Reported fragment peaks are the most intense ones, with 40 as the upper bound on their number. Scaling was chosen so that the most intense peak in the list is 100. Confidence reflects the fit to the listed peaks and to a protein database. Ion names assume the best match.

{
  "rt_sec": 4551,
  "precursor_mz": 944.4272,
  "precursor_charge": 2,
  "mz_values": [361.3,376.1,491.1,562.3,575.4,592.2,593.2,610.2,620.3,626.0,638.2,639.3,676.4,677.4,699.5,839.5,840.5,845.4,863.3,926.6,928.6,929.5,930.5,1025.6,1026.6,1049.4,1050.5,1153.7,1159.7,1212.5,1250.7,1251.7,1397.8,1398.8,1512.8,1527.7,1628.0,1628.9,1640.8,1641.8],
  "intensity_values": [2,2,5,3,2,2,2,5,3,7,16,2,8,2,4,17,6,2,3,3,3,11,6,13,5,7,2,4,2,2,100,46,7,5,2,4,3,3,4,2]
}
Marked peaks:
- y3, 361.3
- b3, 376.1
- b4, 491.1
- y5, 575.4
- a5, 610.2
- b5-18, 620.3
- y10^2, 626.0
- b5, 638.2
- b5 isotope, 639.3
- y6, 676.4
- y6 isotope, 677.4
- y11^2, 699.5
- y7, 839.5
- y7 isotope, 840.5
- b7-18, 845.4
- b7, 863.3
- y8, 1025.6
- y8 isotope, 1026.6
- b8, 1049.4
- b8 isotope, 1050.5
- y9, 1153.7
- b9, 1212.5
- y10, 1250.7
- y10 isotope, 1251.7
- y11, 1397.8
- y11 isotope, 1398.8
- y12, 1512.8
- b12, 1527.7
- b13, 1640.8
- b13 isotope, 1641.8
Top candidate: MEDDFPQWYTDVITK (secure, 99%)
Modified residues: none | Matched intensity: 88% | Bonds covered: 10 of 14 | Source protein: Proline--tRNA ligase 2 (proS2, Q18CD7) | Protein positions: 15-29 | Species: Clostridioides difficile | Observed mass: 1886.840 Da | Order not fixed by the main ion series: M1-D3, D11-V12, T14-K15

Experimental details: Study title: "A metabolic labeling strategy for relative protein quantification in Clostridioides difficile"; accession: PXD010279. Sampled organism(s): Clostridioides difficile 630. Recorded for this sample: strain: 630Δerm; material: cells; extract: cytosolic protein fraction; medium: brain heart infusion (BHI) complex medium; time: late exponential phase; internal standard: 15N-labelled cells grown on 15N-CDCM. Proteolysis was carried out with trypsin. Fragmentation: CID; instrument: LTQ Orbitrap Velos. Fragments were measured at unit resolution, so match them within 0.5 m/z.